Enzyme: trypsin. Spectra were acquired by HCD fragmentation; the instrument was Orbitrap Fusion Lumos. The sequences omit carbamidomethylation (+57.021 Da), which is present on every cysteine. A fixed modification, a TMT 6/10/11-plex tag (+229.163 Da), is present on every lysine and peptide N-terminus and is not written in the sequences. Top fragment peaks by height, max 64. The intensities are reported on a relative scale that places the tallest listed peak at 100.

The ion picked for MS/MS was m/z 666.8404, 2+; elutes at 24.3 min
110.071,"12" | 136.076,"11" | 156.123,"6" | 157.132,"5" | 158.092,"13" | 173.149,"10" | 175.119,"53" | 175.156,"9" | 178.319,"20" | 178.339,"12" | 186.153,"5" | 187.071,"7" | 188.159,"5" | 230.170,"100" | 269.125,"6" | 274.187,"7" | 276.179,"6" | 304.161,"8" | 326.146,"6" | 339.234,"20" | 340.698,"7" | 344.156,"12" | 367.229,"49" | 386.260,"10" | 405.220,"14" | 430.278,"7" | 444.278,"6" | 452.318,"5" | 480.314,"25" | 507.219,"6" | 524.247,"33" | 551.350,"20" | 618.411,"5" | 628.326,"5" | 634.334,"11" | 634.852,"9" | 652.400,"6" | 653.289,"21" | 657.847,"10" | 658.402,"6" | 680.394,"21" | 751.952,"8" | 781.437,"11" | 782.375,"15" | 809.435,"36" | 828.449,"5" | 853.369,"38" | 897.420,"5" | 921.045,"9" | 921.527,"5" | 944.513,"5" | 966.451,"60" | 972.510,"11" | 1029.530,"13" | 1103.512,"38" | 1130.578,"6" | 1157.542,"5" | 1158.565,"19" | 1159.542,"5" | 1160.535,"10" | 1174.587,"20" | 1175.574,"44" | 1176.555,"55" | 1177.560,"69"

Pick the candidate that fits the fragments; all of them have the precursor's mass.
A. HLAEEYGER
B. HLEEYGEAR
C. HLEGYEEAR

HLAEEYGER, labeled A.

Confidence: almost certain, 99%
Identified fragments: [(175.119, "y1 +R"), (304.161, "y2 +E"), (524.247, "y4 +YG"), (653.289, "y5 +E"), (853.369, "y7 +AE"), (966.451, "y8 +L"), (367.229, "b1 +H"), (480.314, "b2 +L"), (551.350, "b3 +A"), (680.394, "b4 +E"), (340.698, "b4^2+"), (809.435, "b5 +E"), (405.220, "b5^2+"), (1029.530, "b7 +YG"), (1158.565, "b8 +E"), (158.092, "y1-NH3"), (344.156, "y3-NH3"), (507.219, "y4-NH3"), (339.234, "a1"), (452.318, "a2"), (652.400, "a4"), (781.437, "a5"), (187.071, "GE internal"), (110.071, "imm(H)"), (136.076, "imm(Y)"), (230.170, "tag ion")]